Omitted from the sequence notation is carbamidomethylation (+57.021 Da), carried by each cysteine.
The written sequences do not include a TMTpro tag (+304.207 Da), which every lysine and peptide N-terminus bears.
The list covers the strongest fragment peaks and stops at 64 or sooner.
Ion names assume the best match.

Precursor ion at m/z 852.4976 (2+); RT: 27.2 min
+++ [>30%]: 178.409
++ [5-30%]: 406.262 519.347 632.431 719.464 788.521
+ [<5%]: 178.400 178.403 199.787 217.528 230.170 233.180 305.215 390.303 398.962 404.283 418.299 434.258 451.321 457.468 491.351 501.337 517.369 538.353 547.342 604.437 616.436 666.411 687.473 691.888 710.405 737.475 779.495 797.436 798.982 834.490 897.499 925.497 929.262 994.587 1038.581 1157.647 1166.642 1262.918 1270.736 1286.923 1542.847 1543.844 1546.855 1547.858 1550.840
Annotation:
y1: 451.321
y2: 538.353
y3: 666.411
y4: 779.495
y6: 994.587
y7: 1157.647
y8: 1270.736
b1: 434.258
b2: 547.342
b3: 710.405
b4: 797.436
b5: 925.497
b6: 1038.581
b7: 1166.642
a1: 406.262
a2: 519.347
a5: 897.499
intact tag: 305.215
Candidate: EIYSQIQSK
ID confidence: 0.99
Close rivals: none close
Modified residues: only the fixed ones | Formula: C64[13C]14H128N14[15N]4O23 | Bonds covered: 8 of 8 | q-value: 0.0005 | Taxon: Homo sapiens | Measured neutral mass: 1702.981 Da | Termini: one end was not made by the enzyme

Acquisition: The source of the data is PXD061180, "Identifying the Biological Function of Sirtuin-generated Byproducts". The sample analysed here came from Homo sapiens. Conditions of this sample: strain: HCT116; material: cell lysate; extract: soluble fraction after 48-58 °C heat gradient; multiplexed treatments: water control, O-acetyl-ADP-ribose, ADP-ribose, nicotinamide, NAD, AMP (1 mM each). Peptides were produced with trypsin as the protease. Instrument used: Orbitrap Fusion Lumos. Fragmentation used: HCD.